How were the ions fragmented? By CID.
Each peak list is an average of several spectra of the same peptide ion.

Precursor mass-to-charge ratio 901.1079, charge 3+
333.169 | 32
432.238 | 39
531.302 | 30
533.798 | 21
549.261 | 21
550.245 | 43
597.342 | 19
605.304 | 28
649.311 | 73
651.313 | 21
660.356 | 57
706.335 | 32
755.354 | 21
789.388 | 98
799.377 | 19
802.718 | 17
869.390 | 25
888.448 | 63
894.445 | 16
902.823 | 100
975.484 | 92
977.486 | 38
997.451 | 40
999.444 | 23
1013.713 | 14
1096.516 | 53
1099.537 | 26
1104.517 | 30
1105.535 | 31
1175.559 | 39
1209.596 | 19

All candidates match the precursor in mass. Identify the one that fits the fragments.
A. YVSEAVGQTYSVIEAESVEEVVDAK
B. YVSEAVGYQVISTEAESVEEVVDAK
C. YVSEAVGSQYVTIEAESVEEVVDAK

The answer is B, YVSEAVGYQVISTEAESVEEVVDAK. The counts of b and y ions that match are 12 for A, 16 for B and 12 for C.

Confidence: near certain
Labelled peaks: {"y3": 333.17, "y4": 432.24, "y5": 531.30, "b5": 550.25, "b6": 649.31, "y6": 660.36, "b7": 706.34, "y7": 789.39, "b8": 869.39, "y8": 888.45, "y9": 975.48, "b9": 997.45, "b10": 1096.52, "y10": 1104.52, "y10 isotope": 1105.54, "y11": 1175.56, "b11": 1209.60}